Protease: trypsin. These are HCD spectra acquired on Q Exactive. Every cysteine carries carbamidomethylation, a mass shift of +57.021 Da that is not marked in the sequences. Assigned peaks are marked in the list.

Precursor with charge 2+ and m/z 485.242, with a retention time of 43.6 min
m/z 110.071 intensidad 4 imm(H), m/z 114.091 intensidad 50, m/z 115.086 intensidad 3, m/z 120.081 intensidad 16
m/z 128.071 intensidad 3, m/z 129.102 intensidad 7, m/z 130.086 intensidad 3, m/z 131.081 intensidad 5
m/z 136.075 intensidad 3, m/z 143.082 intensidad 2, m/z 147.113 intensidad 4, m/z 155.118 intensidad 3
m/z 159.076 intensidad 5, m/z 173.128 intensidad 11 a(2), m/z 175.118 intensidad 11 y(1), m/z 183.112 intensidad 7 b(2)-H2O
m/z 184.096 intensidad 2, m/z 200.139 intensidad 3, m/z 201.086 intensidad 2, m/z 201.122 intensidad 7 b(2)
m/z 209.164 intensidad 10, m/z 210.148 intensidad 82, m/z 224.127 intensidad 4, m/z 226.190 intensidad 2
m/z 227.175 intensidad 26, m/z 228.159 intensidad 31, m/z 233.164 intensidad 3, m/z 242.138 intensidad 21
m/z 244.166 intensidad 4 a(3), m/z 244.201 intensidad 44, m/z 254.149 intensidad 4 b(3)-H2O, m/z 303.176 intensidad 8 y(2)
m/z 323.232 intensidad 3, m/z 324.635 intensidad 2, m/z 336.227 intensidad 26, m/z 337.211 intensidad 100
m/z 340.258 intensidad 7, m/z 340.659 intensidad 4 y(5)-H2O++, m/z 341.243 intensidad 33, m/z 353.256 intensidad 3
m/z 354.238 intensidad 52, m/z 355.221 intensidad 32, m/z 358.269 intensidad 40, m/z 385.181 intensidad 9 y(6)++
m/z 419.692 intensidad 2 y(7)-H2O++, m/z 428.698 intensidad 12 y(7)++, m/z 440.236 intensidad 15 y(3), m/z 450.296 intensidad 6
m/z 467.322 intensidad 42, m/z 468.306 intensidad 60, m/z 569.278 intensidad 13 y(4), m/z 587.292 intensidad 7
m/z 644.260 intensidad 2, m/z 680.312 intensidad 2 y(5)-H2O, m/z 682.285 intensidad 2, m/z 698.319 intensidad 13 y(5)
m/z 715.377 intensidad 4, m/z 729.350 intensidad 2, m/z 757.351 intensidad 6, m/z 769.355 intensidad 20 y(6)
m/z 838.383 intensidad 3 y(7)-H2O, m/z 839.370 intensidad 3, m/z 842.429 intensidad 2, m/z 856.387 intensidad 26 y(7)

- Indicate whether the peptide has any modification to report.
  No, none.

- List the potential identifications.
  1. LSAEEHQR - confident

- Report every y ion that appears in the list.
  y1, y2, y3, y4, y5, y6 and y7.